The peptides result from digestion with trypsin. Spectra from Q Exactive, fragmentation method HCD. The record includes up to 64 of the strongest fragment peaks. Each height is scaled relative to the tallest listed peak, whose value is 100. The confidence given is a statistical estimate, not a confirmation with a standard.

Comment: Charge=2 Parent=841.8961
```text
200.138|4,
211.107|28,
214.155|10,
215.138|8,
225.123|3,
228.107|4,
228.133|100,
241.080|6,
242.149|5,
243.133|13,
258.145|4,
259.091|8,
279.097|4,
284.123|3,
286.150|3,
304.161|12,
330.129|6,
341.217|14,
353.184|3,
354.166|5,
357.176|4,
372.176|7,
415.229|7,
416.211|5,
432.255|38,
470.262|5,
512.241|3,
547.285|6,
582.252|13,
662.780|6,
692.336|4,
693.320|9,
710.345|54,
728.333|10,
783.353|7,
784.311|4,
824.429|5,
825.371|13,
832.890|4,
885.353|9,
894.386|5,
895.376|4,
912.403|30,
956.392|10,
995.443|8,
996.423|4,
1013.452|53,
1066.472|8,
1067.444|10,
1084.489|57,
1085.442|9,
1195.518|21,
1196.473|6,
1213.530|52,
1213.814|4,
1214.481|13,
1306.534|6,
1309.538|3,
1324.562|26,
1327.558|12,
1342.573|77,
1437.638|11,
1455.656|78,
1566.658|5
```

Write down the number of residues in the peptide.
The peptide has 14 residues.

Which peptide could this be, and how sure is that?
1. VQIEEATSDYDREK | 99%

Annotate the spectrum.
432.255 [y3]; 547.285 [y4]; 710.345 [y5]; 825.371 [y6]; 912.403 [y7]; 1013.452 [y8]; 1084.489 [y9]; 1213.530 [y10]; 1342.573 [y11]; 1455.656 [y12]; 728.333 [y12++]; 228.133 [b2]; 341.217 [b3]; 470.262 [b4]; 258.145 [y2-H2O]; 415.229 [y3-NH3]; 692.336 [y5-H2O]; 693.320 [y5-NH3]; 894.386 [y7-H2O]; 895.376 [y7-NH3]; 995.443 [y8-H2O]; 996.423 [y8-NH3]; 1066.472 [y9-H2O]; 1195.518 [y10-H2O]; 1324.562 [y11-H2O]; 662.780 [y11-H2O++]; 1437.638 [y12-H2O]; 783.353 [y13-H2O++]; 211.107 [b2-NH3]; 200.138 [a2]; 832.890 [prec-H2O++]; 214.155 [internal QI-CO]; 215.138 [internal IE-CO]; 225.123 [internal IE-H2O]; 241.080 [internal EE-H2O]; 242.149 [internal QI]; 243.133 [internal IE]; 259.091 [internal EE]; 279.097 [internal DY]; 286.150 [internal RE]; 330.129 [internal EEA]; 354.166 [internal IEE-H2O]; 372.176 [internal IEE]

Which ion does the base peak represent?
m/z: 228.133 | Ion: b2 | Description: the first 2 residues (VQ), charge 1+

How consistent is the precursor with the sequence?
-1.1 ppm, based on a calculated m/z of 841.8970.

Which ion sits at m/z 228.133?
Ion b2 is the peak at m/z 228.133: the first 2 residues (VQ), charge 1+.